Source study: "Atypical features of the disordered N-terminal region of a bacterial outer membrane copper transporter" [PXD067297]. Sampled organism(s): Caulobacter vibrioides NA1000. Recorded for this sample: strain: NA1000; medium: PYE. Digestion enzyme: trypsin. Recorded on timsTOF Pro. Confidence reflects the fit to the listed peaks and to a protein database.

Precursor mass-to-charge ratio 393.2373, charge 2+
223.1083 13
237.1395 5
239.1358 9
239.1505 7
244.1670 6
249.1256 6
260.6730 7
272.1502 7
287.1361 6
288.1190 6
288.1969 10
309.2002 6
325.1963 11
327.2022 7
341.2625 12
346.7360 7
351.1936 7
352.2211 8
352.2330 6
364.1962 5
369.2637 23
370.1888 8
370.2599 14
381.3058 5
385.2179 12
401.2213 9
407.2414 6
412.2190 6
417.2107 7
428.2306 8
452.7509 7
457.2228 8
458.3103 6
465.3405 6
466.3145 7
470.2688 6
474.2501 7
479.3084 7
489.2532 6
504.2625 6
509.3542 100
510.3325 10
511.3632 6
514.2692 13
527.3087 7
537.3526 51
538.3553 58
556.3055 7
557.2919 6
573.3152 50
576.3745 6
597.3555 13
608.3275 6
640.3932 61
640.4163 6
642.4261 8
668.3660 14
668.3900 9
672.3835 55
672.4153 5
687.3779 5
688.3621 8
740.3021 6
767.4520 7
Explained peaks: a5 = 509.3542 | a6 = 640.3932 | y6 = 672.3835 | b5 = 537.3526 | y5 = 573.3152 | b3 = 369.2637 | a3 = 341.2625 | internal RPA = 325.1963 | b6 = 668.3900 | y4 = 417.2107 | b4 = 466.3145 | b3-NH3 = 352.2330 | y2 = 249.1256
Leading candidate: LVRPAMV
Chance of being right: 99%
Close rivals: none found
Modifications: none
Theoretical neutral mass: 784.4629 Da
Cleavages seen: 6 of 6
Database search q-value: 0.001
Protein: Protein GrpE (grpE, B8GXP4)
Organism: Caulobacter vibrioides
Measured neutral mass: 784.460 Da
Cleavage: one end was not made by the enzyme